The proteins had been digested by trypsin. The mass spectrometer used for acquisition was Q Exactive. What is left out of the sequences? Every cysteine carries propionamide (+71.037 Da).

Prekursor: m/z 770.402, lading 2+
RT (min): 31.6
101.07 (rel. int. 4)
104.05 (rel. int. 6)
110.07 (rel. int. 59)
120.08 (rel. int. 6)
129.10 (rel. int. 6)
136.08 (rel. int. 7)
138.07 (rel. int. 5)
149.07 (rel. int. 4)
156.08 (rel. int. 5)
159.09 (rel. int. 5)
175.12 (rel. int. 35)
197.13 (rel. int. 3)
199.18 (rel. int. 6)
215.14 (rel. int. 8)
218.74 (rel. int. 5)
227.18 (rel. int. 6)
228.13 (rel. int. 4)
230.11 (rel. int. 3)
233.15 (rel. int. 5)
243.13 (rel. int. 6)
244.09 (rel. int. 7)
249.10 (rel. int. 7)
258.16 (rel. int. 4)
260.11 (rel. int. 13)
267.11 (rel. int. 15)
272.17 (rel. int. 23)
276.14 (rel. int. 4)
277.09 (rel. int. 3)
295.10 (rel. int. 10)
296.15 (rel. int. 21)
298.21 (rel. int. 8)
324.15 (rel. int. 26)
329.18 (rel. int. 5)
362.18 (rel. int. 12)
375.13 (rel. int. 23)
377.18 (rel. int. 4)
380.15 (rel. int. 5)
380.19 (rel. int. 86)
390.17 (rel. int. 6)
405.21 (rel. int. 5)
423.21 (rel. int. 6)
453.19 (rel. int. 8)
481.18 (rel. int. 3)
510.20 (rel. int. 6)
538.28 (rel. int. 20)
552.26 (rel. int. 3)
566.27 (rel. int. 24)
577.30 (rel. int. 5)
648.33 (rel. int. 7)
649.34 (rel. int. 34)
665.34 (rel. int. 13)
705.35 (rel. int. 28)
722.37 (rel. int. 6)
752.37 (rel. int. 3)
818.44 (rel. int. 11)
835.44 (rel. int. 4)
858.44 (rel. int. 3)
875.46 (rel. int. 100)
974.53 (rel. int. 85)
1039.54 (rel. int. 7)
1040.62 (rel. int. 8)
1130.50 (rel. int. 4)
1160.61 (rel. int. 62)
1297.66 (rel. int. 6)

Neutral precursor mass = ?
Evaluating 2 × (m/z − 1.00728) gives 1538.789 Da.

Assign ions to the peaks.
175.12 -> y1, 377.18 -> y3, 577.30 -> y5, 648.33 -> y6, 705.35 -> y7, 818.44 -> y8, 875.46 -> y9, 974.53 -> y10, 1160.61 -> y11, 1297.66 -> y12, 649.34 -> y12^2+, 243.13 -> b2, 380.19 -> b3, 566.27 -> b4, 665.34 -> b5, 722.37 -> b6, 835.44 -> b7, 858.44 -> y9-NH3, 362.18 -> b3-H2O, 215.14 -> a2, 538.28 -> a4, 228.13 -> int. GLG, 230.11 -> int. GAT, 249.10 -> int. EH-H2O, 267.11 -> int. EH, 296.15 -> int. HW-CO, 324.15 -> int. HW, 329.18 -> int. GATV, 423.21 -> int. HWV, 453.19 -> int. EHW, 552.26 -> int. EHWV, 110.07 -> immonium H, 159.09 -> immonium W

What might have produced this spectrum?
IEHWVGLGATVSDR - 0.99

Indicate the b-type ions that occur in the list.
b2, b3, b4, b5, b6 and b7.

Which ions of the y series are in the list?
y1, y3, y5, y6, y7, y8, y9, y10, y11 and y12.

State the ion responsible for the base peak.
m/z 875.46 corresponds to y9, i.e. the last 9 residues (GLGATVSDR), charge 1+.

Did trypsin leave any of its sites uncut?
None.